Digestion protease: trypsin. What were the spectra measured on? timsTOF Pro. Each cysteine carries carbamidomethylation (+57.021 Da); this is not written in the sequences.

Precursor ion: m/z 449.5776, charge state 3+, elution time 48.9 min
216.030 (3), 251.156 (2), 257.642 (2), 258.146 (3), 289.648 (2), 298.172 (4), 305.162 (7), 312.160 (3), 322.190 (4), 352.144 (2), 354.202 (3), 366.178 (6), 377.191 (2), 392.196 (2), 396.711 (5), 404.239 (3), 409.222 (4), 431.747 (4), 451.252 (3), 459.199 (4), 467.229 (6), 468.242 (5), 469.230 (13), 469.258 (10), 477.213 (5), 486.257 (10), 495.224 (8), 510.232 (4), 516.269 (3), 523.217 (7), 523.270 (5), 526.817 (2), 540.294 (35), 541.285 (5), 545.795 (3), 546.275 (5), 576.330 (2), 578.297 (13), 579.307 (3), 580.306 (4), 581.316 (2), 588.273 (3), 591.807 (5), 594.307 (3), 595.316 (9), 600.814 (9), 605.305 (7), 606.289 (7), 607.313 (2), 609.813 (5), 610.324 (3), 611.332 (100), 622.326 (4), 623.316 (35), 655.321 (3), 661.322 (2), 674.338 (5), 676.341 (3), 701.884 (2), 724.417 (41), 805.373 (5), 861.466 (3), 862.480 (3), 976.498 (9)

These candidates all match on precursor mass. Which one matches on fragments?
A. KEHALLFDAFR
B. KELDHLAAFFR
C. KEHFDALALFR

B, peptide KELDHLAAFFR. Per candidate, the matched b and y ions number 4 for A, 11 for B and 3 for C.

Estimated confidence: secure, 99%
Assignments: 258.146 b2; 305.162 y2-NH3; 312.160 b5^2; 322.190 y2; 354.202 b3-NH3; 366.178 internal LDH; 468.242 b4-H2O; 469.230 b4-NH3; 469.258 y3; 486.257 b4; 495.224 internal ELDH; 523.270 y4-NH3; 540.294 y4; 578.297 b10-NH3^2; 594.307 y5-NH3; 600.814 y10-H2O^2; 605.305 b5-H2O; 606.289 b5-NH3; 609.813 y10^2; 611.332 y5; 623.316 b5; 724.417 y6; 976.498 y8